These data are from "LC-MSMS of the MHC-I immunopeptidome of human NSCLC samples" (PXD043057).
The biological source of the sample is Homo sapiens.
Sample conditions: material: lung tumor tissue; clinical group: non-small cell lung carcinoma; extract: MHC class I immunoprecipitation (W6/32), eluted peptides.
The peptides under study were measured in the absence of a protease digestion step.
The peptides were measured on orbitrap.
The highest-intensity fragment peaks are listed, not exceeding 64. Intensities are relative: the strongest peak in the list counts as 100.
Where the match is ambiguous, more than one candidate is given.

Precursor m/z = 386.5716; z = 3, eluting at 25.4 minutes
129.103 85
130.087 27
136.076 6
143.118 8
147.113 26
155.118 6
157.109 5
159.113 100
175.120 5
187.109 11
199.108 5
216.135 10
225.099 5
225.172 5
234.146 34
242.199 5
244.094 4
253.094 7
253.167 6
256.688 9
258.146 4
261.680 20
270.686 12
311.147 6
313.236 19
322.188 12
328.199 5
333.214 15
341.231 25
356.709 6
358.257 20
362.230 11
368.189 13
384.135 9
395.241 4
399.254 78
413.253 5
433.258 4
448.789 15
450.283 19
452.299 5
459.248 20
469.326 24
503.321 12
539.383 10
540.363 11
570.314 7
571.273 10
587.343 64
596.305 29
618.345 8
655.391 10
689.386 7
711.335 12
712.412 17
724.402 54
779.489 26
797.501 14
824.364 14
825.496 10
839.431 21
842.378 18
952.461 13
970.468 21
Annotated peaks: 147.113 -> y1, 234.146 -> y2, 333.214 -> y3, 503.321 -> y5, 618.345 -> y6, 689.386 -> y7, 341.231 -> b3, 469.326 -> b4, 540.363 -> b5, 270.686 -> b5++, 655.391 -> b6, 328.199 -> b6++, 712.412 -> b7, 356.709 -> b7++, 825.496 -> b8, 413.253 -> b8++, 129.103 -> y1-H2O, 130.087 -> y1-NH3, 216.135 -> y2-H2O, 253.167 -> b2-NH3, 452.299 -> b4-NH3, 261.680 -> b5-H2O++, 242.199 -> a2, 313.236 -> a3, 797.501 -> a8, 244.094 -> internal ADG
Best candidate: RLAKADGIVSK, probability 99%
PTMs: none; Monoisotopic mass: 1156.6928 Da; Explained intensity: 38%; Backbone bonds with an ion: 8 of 10; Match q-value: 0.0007; Protein: Small ribosomal subunit protein eS21 (RPS21, P63220); Species: Homo sapiens; Order not shown by the fragments: R1-A3